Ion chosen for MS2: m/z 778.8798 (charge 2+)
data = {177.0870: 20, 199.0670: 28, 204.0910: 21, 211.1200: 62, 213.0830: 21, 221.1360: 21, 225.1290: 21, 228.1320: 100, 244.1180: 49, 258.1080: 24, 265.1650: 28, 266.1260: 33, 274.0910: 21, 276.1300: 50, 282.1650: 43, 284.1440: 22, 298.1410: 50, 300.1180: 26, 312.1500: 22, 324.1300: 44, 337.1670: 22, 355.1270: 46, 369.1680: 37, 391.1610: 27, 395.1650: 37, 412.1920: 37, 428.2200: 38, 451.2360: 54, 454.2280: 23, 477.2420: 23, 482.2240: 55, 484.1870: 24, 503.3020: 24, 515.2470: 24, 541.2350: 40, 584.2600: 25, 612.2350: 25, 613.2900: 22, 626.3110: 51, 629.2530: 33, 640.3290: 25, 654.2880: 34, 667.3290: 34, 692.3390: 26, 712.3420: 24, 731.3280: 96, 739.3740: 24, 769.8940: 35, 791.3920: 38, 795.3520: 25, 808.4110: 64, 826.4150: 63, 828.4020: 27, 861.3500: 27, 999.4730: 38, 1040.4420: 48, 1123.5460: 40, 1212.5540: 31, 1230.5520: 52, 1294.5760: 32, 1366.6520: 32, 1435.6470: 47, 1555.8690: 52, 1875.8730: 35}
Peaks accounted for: b2 at 228.13 | y7 at 731.33 | b8-18 at 808.41 | b8 at 826.42 | y12 at 1230.55 | b6 at 626.31 | b11 at 1123.55 | b13 at 1366.65 | y12-18 at 1212.55 | int. PDS at 300.12
Proposed peptide: LNVPDSSLPAENEAT
Estimated confidence: 90%
Close rivals: none
Mods: none | Bond coverage: 6 of 14 | Measured neutral mass: 1555.745 Da

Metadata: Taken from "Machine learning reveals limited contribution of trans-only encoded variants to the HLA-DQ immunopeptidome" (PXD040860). The origin of the sample is Homo sapiens. HLA-DQ-bound peptides were purified with an HLA-DQ-specific antibody from 16 HLA-homozygous B lymphoblastoid cell lines covering 14 frequent HLA-DQ molecules. The data were used to train and evaluate a peptide presentation predictor and to test whether trans-only HLA-DQ alpha/beta variants contribute to the HLA-DQ immunopeptidome. Each cell line's eluate was fractionated by reversed-phase HPLC, and each fraction was run separately. Protease digestion: not performed. Note that the instrument was TripleTOF 5600.